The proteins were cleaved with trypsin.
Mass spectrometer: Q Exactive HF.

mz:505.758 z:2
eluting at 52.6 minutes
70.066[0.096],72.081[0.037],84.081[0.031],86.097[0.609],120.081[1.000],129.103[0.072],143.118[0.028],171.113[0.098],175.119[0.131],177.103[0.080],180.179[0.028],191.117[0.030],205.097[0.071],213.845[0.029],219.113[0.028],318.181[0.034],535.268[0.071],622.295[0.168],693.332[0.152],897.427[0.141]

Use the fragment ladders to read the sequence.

Precursor: m/z 505.758; charge: 2+; neutral mass: 1009.501 Da.

y ladder, read from the C-terminal end, beginning with water plus a proton (19.018):
y1 175.119: +156.101 = R
y? 535.268: +360.149 = an unresolved gap
y? 622.295: +87.027 = S
y? 693.332: +71.037 = A
y? 897.427: +204.095 = a gap that may be F + G (this step gives no order)
From the last y ion to the intact peptide (MH+): 113.08 = L/I

With a proton (1.007) as the starting point, the b ladder from the N-terminus reads:
b2 171.113: +170.106 = a gap that may be A + V, or G + L/I (this step gives no order)
b3 318.181: +147.068 = F

From b 171.113, y 897.427 and the neutral mass: 57.02 = G

Partial sequence: LGFAS(360.149 Da)R. Read L as L or I.

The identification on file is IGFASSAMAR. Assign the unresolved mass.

SAMA weighs 360.147, for the gap of 360.149.
Calculated mass 1009.502 Da; observed 1009.501 Da.

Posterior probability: 99%
Fragment annotation:
175.119 y1
535.268 y5
622.295 y6
693.332 y7
897.427 y9
171.113 b2
318.181 b3
143.118 a2
177.103 int(GF-CO)
191.117 int(FA-CO)
205.097 int(GF)
219.113 int(FA)
86.097 immonium L/I
120.081 immonium F